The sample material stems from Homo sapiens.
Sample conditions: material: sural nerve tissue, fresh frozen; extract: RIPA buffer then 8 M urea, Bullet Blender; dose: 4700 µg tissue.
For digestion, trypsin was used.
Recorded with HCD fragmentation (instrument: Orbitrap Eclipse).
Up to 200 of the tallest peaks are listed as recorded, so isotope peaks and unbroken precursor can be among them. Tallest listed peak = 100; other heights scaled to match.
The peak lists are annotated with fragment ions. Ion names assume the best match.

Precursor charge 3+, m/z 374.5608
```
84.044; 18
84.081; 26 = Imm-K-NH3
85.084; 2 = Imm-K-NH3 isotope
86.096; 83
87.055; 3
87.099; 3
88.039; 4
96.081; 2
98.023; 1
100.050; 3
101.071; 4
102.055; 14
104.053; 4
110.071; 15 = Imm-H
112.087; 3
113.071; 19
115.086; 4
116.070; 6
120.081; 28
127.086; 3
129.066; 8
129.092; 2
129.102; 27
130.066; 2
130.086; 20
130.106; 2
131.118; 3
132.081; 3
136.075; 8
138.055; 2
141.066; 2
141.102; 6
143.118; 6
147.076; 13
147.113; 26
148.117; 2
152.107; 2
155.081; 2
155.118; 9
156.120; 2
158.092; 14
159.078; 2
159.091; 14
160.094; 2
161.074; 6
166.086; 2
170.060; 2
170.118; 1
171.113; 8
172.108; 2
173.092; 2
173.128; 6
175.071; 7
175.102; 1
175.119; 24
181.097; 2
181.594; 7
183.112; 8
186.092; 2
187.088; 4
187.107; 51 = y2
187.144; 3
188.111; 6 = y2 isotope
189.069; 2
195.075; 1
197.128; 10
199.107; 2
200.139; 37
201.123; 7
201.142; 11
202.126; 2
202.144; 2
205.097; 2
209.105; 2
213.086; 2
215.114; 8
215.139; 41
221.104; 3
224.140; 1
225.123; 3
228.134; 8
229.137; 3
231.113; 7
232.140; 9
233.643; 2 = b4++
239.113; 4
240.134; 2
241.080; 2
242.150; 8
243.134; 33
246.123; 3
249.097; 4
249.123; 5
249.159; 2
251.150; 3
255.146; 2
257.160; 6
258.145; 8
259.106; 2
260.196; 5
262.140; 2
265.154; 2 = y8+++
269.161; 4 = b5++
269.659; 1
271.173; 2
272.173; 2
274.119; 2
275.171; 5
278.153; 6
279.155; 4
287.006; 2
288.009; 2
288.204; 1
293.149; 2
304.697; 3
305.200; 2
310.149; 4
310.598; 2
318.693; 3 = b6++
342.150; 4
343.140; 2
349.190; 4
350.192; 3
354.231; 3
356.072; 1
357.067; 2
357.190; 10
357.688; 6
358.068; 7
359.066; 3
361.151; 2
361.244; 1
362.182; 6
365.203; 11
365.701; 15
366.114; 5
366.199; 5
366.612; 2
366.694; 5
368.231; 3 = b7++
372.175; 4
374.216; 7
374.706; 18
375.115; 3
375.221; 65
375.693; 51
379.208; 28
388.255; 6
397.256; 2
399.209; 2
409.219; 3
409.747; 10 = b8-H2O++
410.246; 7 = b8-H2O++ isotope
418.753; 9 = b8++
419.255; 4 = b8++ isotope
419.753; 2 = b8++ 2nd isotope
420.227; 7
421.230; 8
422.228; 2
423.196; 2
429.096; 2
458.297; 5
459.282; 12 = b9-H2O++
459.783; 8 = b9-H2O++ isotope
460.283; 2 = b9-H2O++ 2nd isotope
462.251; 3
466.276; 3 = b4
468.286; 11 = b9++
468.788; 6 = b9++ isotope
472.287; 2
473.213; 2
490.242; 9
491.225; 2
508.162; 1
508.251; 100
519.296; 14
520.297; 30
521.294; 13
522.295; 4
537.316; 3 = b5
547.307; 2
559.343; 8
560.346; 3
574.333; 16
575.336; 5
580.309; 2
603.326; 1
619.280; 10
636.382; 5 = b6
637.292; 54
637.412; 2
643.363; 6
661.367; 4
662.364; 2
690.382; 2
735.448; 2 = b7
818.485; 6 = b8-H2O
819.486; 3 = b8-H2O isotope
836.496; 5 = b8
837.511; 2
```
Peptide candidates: {"KVTHAVVTVPA": "more likely than not"}
Measured neutral mass: 1120.661 Da